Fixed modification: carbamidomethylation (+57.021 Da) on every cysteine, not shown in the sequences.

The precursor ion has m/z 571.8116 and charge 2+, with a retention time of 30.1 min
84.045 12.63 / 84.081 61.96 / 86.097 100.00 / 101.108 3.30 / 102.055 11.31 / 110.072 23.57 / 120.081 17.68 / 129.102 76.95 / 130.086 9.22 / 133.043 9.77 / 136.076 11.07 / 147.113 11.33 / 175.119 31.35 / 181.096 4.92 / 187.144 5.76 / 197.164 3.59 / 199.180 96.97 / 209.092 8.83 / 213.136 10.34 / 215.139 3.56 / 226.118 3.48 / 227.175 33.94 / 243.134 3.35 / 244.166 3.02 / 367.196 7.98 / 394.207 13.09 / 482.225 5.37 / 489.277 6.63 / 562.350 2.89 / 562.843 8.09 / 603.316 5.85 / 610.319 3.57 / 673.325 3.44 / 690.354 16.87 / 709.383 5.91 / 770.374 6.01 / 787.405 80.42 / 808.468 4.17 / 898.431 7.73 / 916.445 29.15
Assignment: LIEPSNNTVR
P(correct): 99%
Modified residues: none | Chemical formula: C48H83N15O17 | Calculated mass: 1141.6091 Da | Explained intensity: 60% | Bonds covered: 6 of 9 | Source protein: DCC-interacting protein 13-alpha (DPMN_121040, A0A9D4JP55) | Position in protein: 549-558 | Taxon: Dreissena polymorpha | Residues whose order the peaks leave open: N7-V9
Peak identities:
* 86.097 = imm. L/I
* 199.180 = a2+
* 787.405 = y7+
* 227.175 = b2+
* 175.119 = y1+
* 916.445 = y8+
* 690.354 = y6+
* 394.207 = y7++
* 84.045 = imm. E-H2O
* 102.055 = imm. E
* 898.431 = y8-H2O+
* 489.277 = y4+
* 770.374 = y7-NH3+
* 603.316 = y5+
* 215.139 = int. IE-CO
* 673.325 = y6-NH3+
* 243.134 = int. IE
Probably co-isolated: KIVGCSCVVVKDYGK [z=3] - y1+ 147.113, y3+ 367.196, y4+ 482.225, y5+ 610.319, y6+ 709.383

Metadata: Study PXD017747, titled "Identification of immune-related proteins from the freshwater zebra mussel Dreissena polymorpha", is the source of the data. Organism: Dreissena polymorpha. The proteins were cleaved with trypsin. Tandem mass spectra were obtained on Q Exactive HF.